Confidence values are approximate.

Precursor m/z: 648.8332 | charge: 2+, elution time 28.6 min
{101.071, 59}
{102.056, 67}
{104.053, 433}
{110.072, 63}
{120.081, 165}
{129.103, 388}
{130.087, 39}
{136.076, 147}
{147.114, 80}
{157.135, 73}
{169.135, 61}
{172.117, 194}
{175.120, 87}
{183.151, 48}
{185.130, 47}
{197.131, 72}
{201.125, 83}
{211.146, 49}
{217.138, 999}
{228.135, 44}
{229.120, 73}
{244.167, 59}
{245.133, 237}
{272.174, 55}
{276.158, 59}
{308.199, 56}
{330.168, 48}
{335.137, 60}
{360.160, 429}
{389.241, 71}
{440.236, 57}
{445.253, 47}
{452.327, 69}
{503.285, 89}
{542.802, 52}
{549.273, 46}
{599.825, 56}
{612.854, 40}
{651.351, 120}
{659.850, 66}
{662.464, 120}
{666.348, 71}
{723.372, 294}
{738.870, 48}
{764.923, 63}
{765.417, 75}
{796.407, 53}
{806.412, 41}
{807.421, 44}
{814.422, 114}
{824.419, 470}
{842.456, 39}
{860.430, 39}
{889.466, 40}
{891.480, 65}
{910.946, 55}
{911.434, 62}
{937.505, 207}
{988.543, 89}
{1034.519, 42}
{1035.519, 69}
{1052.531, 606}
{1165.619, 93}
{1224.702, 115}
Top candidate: MLDLTGYNLEK
Confidence: near certain, 99%
Other candidates: none found
Mods: none
Elemental formula: C57H93N13O19S
Precursor error: +6.7 ppm
Matched intensity: 65%
Bonds covered: 10 of 10
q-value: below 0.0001
Protein: Cyclic pyranopterin phosphate synthase (DEACI_0403, A0A8S0XAG3)
Measured neutral mass: 1295.652 Da
Fragment annotation: y1+ = 147.114, y2+ = 276.158, y3+ = 389.241, y4+ = 503.285, y5+ = 666.348, y6+ = 723.372, y7+ = 824.419, y8+ = 937.505, y9+ = 1052.531, y10+ = 1165.619, b2+ = 245.133, b3+ = 360.160, y1-H2O+ = 129.103, y1-NH3+ = 130.087, y7-H2O+ = 806.412, y9-H2O+ = 1034.519, a2+ = 217.138, int. LD-CO = 201.125, int. NL = 228.135, int. LD = 229.120, int. DLT = 330.168, int. GYN = 335.137, immonium E = 102.056, immonium M = 104.053, immonium Y = 136.076

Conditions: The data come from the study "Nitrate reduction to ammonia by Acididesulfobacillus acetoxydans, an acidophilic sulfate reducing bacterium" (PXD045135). Organism of origin: Acididesulfobacillus acetoxydans. The digest was prepared with trypsin. MS/MS on Orbitrap Exploris 480, fragmentation by HCD.